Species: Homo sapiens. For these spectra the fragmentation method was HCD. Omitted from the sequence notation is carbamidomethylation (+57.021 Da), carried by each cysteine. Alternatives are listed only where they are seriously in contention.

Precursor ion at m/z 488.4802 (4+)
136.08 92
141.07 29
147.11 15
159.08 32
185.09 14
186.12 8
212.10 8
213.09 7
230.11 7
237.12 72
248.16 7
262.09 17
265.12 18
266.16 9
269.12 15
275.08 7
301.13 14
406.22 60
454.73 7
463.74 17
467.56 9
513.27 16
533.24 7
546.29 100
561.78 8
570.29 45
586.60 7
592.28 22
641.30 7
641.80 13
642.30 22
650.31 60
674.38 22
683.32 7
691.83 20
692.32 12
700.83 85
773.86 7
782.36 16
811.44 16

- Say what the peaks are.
  147.11 y1; 248.16 y2; 546.29 y5; 674.38 y6; 811.44 y7; 406.22 y7(2+); 463.74 y8(2+); 513.27 y9(2+); 570.29 y10(2+); 650.31 y11(2+); 700.83 y12(2+); 467.56 y12(3+); 782.36 y13(2+); 159.08 b2; 454.73 y8-H2O(2+); 561.78 y10-NH3(2+); 641.30 y11-H2O(2+); 641.80 y11-NH3(2+); 691.83 y12-H2O(2+); 692.32 y12-NH3(2+); 141.07 b2-H2O; 269.12 b3-H2O; 533.24 b5-H2O; 185.09 internal PS; 212.10 internal TQ-H2O; 230.11 internal TQ; 237.12 internal TY-CO; 262.09 internal TC; 265.12 internal TY; 266.16 internal HK; 275.08 internal CN; 136.08 Y immonium

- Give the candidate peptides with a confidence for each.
  - GTQTYTCNVDHKPSNTK, 99%